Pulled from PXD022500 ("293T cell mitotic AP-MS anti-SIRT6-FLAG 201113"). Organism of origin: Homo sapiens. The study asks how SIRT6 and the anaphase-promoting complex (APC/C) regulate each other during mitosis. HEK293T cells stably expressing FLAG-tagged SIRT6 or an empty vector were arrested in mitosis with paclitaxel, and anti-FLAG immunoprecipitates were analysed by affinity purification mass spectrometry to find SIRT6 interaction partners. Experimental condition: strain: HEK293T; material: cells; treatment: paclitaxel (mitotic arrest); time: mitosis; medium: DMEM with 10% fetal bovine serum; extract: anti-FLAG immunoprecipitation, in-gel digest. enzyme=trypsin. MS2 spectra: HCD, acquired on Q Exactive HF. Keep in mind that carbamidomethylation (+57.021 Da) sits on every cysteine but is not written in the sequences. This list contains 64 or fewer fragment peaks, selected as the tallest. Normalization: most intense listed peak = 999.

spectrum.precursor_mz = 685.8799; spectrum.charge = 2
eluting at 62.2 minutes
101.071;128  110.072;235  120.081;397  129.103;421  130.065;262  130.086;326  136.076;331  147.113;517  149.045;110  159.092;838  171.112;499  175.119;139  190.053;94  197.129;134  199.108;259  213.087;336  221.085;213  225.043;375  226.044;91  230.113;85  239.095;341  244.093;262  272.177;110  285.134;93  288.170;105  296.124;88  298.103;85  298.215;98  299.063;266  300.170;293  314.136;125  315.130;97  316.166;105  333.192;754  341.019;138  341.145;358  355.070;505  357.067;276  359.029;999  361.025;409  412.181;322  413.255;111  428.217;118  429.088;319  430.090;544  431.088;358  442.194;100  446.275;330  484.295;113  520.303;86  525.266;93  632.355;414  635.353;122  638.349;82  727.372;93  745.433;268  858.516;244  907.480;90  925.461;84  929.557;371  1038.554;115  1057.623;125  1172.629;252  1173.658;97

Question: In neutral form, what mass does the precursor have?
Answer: 1369.745 Da [(m/z − 1.00728) × 2].

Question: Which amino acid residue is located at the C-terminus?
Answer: Lysine (K)

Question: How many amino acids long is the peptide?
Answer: 11 amino acid residues.

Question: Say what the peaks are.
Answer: 101.071: Imm-Q, 129.103: y1-H2O, 130.086: y1-NH3, 147.113: y1, 159.092: Imm-W, 171.112: a2, 199.108: b2, 296.124: b3-H2O, 298.215: internal AIL, 314.136: b3, 315.130: internal DQA, 316.166: y2-NH3, 333.192: y2, 341.145: internal PDQ, 412.181: internal PDQA, 413.255: internal ILW, 428.217: internal DQAI, 442.194: b4, 446.275: y3, 484.295: internal AILW, 525.266: internal PDQAI, 632.355: y4, 635.353: y10 2+, 638.349: internal PDQAIL, 745.433: y5, 858.516: y6, 907.480: b8-H2O, 925.461: b8, 929.557: y7, 1038.554: b9, 1057.623: y8, 1172.629: y9

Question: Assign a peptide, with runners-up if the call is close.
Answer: TPDQAILWLWK [0.99]

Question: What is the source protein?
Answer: Sulfhydryl oxidase 2 (QSOX2, Q6ZRP7), residues 496 to 506.

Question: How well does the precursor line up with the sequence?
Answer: The m/z should be 685.8770 in theory, so the error is +4.2 ppm.

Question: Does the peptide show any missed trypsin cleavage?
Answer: None.

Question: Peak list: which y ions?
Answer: y1, y2, y3, y4, y5, y6, y7, y8, y9 and y10.